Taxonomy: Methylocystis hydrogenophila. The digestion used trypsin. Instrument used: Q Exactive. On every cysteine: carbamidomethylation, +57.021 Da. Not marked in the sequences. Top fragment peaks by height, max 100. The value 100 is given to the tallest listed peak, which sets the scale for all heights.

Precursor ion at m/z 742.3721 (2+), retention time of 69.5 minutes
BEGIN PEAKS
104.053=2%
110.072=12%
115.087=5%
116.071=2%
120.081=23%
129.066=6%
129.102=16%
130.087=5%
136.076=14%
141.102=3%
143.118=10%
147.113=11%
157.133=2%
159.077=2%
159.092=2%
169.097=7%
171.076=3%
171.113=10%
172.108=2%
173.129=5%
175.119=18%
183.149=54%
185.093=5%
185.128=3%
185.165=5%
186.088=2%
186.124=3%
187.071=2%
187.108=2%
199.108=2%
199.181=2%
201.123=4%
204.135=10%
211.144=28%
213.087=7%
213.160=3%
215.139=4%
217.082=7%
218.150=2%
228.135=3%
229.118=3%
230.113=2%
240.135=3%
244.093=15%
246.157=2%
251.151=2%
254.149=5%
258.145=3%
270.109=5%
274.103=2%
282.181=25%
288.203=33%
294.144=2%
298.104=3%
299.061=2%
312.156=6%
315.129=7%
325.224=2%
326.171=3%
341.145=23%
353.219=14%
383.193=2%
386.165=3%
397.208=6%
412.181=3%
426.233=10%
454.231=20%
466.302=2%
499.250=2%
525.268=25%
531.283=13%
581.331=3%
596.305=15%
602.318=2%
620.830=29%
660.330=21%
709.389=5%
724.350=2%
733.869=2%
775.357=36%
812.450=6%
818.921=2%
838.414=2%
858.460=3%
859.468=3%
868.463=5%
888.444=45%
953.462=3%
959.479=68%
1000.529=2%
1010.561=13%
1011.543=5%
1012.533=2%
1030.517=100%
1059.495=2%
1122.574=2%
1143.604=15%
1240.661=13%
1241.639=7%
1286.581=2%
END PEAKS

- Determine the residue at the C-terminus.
  R (arginine).

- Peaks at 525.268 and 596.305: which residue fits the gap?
  Subtraction gives 71.037, which matches the residue mass of alanine (A) (71.037).

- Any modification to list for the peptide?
  No modifications to list.

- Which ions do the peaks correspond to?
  {"129.066": "b2", "157.133": "internal-IA-CO", "175.119": "y1", "183.149": "internal-PI-CO", "185.093": "internal-DP-CO", "185.128": "internal-IA", "201.123": "internal-LD-CO", "211.144": "internal-PI", "213.087": "internal-DP", "229.118": "internal-LD", "244.093": "b3", "270.109": "internal-GDP", "282.181": "internal-PIA", "288.203": "y2", "326.171": "internal-DPI", "341.145": "b4", "353.219": "internal-PIAA", "383.193": "internal-GDPI", "397.208": "internal-DPIA", "426.233": "a5", "454.231": "b5", "466.302": "internal-PIAAL", "525.268": "b6", "531.283": "y4", "581.331": "internal-PIAALD", "596.305": "b7", "620.830": "y11++", "660.330": "y5", "709.389": "b8", "733.869": "precursor-NH3++", "775.357": "y6", "888.444": "y7", "953.462": "b10", "959.479": "y8", "1030.517": "y9", "1143.604": "y10", "1240.661": "y11"}

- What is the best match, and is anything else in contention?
  AGDPIAALDEQDLR
Match confidence: firm, 99%

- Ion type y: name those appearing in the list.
  y1, y2, y4, y5, y6, y7, y8, y9, y10 and y11.

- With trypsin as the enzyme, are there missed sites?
  Count: 0.

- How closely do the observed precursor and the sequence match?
  Theoretical m/z 742.3730; mass error -1.2 ppm.